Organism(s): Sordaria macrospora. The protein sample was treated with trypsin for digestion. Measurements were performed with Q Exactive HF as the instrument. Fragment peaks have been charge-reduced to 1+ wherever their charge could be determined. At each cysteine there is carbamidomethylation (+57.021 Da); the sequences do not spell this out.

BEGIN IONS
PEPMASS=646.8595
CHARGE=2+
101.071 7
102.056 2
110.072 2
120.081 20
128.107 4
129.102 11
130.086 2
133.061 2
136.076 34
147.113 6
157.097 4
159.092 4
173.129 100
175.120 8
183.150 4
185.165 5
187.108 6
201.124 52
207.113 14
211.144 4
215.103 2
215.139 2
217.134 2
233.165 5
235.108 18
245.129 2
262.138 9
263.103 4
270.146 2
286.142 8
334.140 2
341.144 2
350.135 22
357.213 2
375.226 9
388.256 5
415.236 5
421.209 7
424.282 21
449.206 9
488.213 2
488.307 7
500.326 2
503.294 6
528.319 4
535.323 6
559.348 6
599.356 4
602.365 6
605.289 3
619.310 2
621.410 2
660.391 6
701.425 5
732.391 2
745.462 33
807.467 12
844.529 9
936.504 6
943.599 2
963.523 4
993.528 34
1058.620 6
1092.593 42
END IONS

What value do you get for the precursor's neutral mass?
1291.704 Da, from (m/z − 1.00728) × 2.

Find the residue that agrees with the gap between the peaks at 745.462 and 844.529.
Between the peaks lies a gap of 99.067, matching valine (V), for which the residue mass is 99.068.

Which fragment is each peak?
ion	m/z
y1	147.113
y4	388.256
y5	535.323
y7	745.462
y8	844.529
y9	943.599
y10	1058.620
b2	235.108
b3	350.135
b4	449.206
y1-H2O	129.102
y1-NH3	130.086
y2-NH3	201.124
a2	207.113
a4	421.209
int(ADV)	286.142
int(PIFG)	415.236
int(PIFGL)	528.319
int(PIFGLA)	599.356
imm. F	120.081
imm. Y	136.076

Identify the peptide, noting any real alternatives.
YADVVPIFGLAK (probable)

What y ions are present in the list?
y1, y4, y5, y7, y8, y9 and y10.

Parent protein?
Lysophospholipase NTE1 (SMACR_00939, A0A8S8ZRS8), residues 1165 to 1176.

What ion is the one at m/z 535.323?
It is y5 at m/z 535.323: the last 5 residues (FGLAK), charge 1+.

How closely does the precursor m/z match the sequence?
The calculated m/z is 646.8661, so the error is -10.2 ppm.